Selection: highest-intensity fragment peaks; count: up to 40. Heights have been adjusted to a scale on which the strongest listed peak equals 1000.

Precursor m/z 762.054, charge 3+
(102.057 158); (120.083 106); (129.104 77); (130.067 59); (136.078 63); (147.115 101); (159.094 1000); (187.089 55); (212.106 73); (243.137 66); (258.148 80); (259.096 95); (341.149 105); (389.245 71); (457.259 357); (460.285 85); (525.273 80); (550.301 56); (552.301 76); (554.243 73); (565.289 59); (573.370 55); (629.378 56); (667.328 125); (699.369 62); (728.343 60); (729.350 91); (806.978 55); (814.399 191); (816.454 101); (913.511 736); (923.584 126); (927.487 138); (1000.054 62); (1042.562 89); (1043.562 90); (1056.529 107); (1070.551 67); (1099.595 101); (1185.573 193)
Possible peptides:
#1 DPGHFIFIEEWPNELALEK (prob. 0.90)
Elemental formula: C108H154N24O31
Calculated monoisotopic mass: 2283.1212 Da
Explained intensity: 83%
Backbone bonds with an ion: 12 of 18
Source protein: Quinol monooxygenase (RAK27_00880, A0AAW9JKY6)
Protein positions: 46-64
Organism: Carnobacterium maltaromaticum
Precursor neutral mass: 2283.140 Da
Order not shown by the fragments: D1-F5, N13-E14, L17-E18
Labelled peaks:
* 159.094 = imm W
* 913.511 = y8
* 457.259 = y8++
* 1185.573 = b10
* 814.399 = b7
* 102.057 = imm E
* 927.487 = b8
* 667.328 = b6
* 1056.529 = b9
* 120.083 = imm F
* 341.149 = internal PNE
* 147.115 = y1
* 1099.595 = y9
* 816.454 = y7
* 259.096 = internal EE
* 460.285 = y4
* 258.148 = y2-H2O
* 525.273 = internal PNELA
* 129.104 = y1-H2O
* 552.301 = internal PGHFI
* 554.243 = b5
* 212.106 = internal PN
* 389.245 = y3
* 243.137 = internal IE
* 699.369 = internal PGHFIF
* 550.301 = y9++
* 573.370 = y5

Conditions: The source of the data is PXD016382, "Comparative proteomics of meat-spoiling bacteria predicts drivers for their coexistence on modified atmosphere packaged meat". The sample: material: bacterial cells; medium: meat simulation medium; time: exponential growth phase. Proteins were cut into peptides with trypsin. Acquisition: HCD on Q Exactive HF-X.